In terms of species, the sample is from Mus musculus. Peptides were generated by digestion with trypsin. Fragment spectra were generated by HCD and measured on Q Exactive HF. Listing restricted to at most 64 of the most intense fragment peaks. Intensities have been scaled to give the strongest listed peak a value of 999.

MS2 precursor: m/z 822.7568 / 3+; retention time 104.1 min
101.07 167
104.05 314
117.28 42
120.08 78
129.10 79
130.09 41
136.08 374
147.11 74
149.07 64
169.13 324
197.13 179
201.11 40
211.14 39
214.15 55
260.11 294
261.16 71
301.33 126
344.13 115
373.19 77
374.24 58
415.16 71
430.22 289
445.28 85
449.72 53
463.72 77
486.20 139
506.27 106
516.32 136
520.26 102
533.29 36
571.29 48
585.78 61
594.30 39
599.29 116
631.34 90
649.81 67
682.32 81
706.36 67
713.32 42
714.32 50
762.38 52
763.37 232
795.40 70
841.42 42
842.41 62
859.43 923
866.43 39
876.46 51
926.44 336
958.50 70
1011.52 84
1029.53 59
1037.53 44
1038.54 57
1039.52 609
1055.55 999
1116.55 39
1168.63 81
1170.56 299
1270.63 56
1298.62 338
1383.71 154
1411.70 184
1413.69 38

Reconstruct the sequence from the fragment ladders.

The precursor's neutral mass is 2465.249 Da, given m/z 822.7568 and charge 3+.

Here is the y series, read from the C-terminus and starting from water plus a proton (19.018):
y1 147.11: +128.09 = K
y2 261.16: +114.05 = N
y3 374.24: +113.08 = L/I
y4 445.28: +71.04 = A
y5 516.32: +71.04 = A
y6 631.34: +115.02 = D
y7 762.38: +131.04 = M
y8 859.43: +97.05 = P
y9 958.50: +99.07 = V
y10 1055.55: +97.05 = P
y11 1168.63: +113.08 = L/I
Delta (MH+ - last y): 1297.63 = a gap, left open

Here is the b series, read from the N-terminus and starting from a proton (1.007):
b 763.37: +762.36 = a gap, left open
b 926.44: +163.07 = Y
b 1039.52: +113.08 = L/I
b 1170.56: +131.04 = M
b 1298.62: +128.06 = Q
b 1411.70: +113.08 = L/I

What the steps support is [762.36 Da]YLMQLPVPMDAALNK; they leave the rest open. Mass does not tell L from I, so L stands for either.

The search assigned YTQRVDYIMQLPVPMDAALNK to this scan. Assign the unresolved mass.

The gap of 762.36 is YTQRVD, calculated 762.366.
Peptide mass: 2465.245 Da (calculated).

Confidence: 99%
Fragment ions: immonium Q at 101.07; immonium M at 104.05; y1-H2O at 129.10; y1-NH3 at 130.09; immonium Y at 136.08; y1 at 147.11; internal PV-CO at 169.13; internal PV at 197.13; internal LP at 211.14; internal MQ at 260.11; y2 at 261.16; internal PMD at 344.13; internal IMQ at 373.19; y3 at 374.24; internal PMDA at 415.16; y8^2 at 430.22; y4 at 445.28; b7^2 at 463.72; internal PMDAA at 486.20; y5 at 516.32; b8^2 at 520.26; b9^2 at 585.78; internal PMDAAL at 599.29; y6 at 631.34; b10^2 at 649.81; b11^2 at 706.36; y7 at 762.38; b6 at 763.37; y8-H2O at 841.42; y8-NH3 at 842.41; y8 at 859.43; b7 at 926.44; y9 at 958.50; a8 at 1011.52; y10-NH3 at 1038.54; b8 at 1039.52; y10 at 1055.55; y11 at 1168.63; b9 at 1170.56; b10 at 1298.62; a11 at 1383.71; b11 at 1411.70